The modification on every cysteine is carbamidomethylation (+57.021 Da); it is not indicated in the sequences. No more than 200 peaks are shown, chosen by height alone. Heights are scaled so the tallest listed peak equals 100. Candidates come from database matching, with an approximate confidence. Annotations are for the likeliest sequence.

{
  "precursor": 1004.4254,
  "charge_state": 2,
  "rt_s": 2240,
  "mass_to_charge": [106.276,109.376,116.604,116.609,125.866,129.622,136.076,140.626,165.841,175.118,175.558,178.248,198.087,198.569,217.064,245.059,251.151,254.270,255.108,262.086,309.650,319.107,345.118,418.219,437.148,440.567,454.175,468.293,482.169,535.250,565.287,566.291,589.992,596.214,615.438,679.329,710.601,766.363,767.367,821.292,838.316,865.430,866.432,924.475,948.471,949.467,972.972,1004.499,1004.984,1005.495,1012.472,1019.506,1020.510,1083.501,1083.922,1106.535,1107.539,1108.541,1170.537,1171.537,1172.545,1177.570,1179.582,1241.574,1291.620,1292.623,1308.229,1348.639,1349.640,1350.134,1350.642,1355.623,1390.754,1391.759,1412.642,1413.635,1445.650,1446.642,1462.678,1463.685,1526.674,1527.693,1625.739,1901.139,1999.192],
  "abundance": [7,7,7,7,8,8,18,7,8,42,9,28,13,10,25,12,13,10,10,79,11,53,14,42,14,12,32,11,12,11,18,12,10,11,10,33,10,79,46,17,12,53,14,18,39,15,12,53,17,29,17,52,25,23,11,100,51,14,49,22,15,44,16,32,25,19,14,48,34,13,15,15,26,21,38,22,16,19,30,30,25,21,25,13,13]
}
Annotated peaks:
136.076 → immonium Y
175.118 → y1
198.087 → b2-CH4SO
245.059 → b2-NH3
255.108 → b3-CH4SO
262.086 → b2
319.107 → b3
418.219 → y3
454.175 → a4
482.169 → b4
565.287 → y4
566.291 → y4 13C
596.214 → b5
679.329 → y5
766.363 → y6
767.367 → y6 13C
821.292 → b8-NH3
838.316 → b8
865.430 → y7
866.432 → y7 13C
948.471 → y8-CH4SO
949.467 → y8-CH4SO 13C
1012.472 → y8
1019.506 → y9-CH4SO
1020.510 → y9-CH4SO 13C
1083.501 → y9
1106.535 → y10-CH4SO
1107.539 → y10-CH4SO 13C
1108.541 → y10-CH4SO 13C2
1170.537 → y10
1171.537 → y10 13C
1172.545 → y10 13C2
1177.570 → y11-CH4SO
1241.574 → y11
1291.620 → y12-CH4SO
1292.623 → y12-CH4SO 13C
1348.639 → y13-CH4SO
1349.640 → y13-CH4SO 13C
1350.642 → y13-CH4SO 13C2
1355.623 → y12
1412.642 → y13
1413.635 → y13 13C
1462.678 → y14-CH4SO
1463.685 → y14-CH4SO 13C
1526.674 → y14
1625.739 → y15-CH4SO
Candidates:
* M(ox)NGYNGNASAM(ox)VSNFGWR	almost certain
PTMs: oxidation on M1 and oxidation on M11
Formula: C84H122N26O28S2
Theoretical neutral mass: 2006.8363 Da
Error: -0.0 ppm
Intensity explained: 72%
Bond coverage: 15 of 17
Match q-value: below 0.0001
Precursor neutral mass: 2006.836 Da
Order not shown by the fragments: M1-N2, G16-W17

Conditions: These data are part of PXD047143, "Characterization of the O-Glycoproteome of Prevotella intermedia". The sample originates from Prevotella intermedia ATCC 25611 = DSM 20706. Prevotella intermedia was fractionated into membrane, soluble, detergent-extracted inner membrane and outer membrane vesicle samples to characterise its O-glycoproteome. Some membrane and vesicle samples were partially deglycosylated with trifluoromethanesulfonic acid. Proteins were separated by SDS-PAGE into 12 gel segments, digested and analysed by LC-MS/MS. Sample details: strain: ATCC 25611. Digestion enzyme: trypsin. Acquisition was done on Orbitrap Fusion Lumos.